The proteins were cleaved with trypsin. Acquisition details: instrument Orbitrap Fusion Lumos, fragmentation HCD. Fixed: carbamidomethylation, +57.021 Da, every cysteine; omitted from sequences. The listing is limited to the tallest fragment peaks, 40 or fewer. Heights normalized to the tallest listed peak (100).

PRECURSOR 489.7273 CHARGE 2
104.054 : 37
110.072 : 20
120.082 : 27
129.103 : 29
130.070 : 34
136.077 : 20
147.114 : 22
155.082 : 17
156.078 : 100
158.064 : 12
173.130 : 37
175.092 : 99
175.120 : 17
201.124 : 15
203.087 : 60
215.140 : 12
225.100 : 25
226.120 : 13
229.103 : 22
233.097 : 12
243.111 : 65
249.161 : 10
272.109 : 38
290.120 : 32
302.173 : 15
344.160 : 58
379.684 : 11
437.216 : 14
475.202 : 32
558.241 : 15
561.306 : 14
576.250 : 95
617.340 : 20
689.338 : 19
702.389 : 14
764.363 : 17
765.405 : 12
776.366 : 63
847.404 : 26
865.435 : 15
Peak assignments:
y1 +H	156.078
y2 +S	243.111
y3 +T	344.160
y4 +M	475.202
y5 +T	576.250
y6 +I	689.338
y7 +S	776.366
y8 +A	847.404
b2 +MA	203.087
b3 +S	290.120
y2-H2O	225.100
y5-H2O	558.241
y7-H2O++	379.684
b3-H2O	272.109
a2	175.092
int. SI-CO	173.130
int. SI	201.124
int. IT	215.140
int. TM	233.097
int. SIT	302.173
imm(M)	104.054
imm(H)	110.072
Best match: MASITMTSH
Conf.: near certain
Other candidates: none in contention
Modified residues: none; Calculated monoisotopic mass: 977.4310 Da; Precursor mass error: +9.2 ppm; Explained intensity: 73%; Bond coverage: 8 of 8; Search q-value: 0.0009; Neutral mass: 977.440 Da; Peptide ends: one end was not made by the enzyme; Order not shown by the fragments: none